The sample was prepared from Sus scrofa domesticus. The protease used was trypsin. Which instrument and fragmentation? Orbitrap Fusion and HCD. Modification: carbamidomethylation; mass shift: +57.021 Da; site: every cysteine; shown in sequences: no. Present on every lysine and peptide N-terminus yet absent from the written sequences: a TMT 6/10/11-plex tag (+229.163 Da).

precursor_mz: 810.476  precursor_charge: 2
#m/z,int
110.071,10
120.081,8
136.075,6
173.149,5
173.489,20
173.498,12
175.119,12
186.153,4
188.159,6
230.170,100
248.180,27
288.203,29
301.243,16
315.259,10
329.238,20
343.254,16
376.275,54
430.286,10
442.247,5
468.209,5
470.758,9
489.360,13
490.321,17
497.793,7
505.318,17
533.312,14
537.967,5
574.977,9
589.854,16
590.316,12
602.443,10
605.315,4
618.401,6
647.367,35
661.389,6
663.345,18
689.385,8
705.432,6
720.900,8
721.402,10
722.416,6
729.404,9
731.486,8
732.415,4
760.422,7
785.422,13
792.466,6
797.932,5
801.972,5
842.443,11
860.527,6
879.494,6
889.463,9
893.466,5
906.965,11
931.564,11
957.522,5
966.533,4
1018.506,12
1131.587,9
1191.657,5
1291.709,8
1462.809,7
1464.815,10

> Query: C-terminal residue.
K, that is, lysine.

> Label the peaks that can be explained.
230.170 is tag ion, 301.243 is a1, 329.238 is b1, 376.275 is y1, 430.286 is b2, 489.360 is y2, 590.316 is b3, 602.443 is y3, 661.389 is a4, 689.385 is b4, 731.486 is y4, 760.422 is b5, 860.527 is y5, 889.463 is b6, 931.564 is y6, 1018.506 is b7, 1131.587 is b8, 1291.709 is y9

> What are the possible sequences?
- VTCVAEELLK	0.99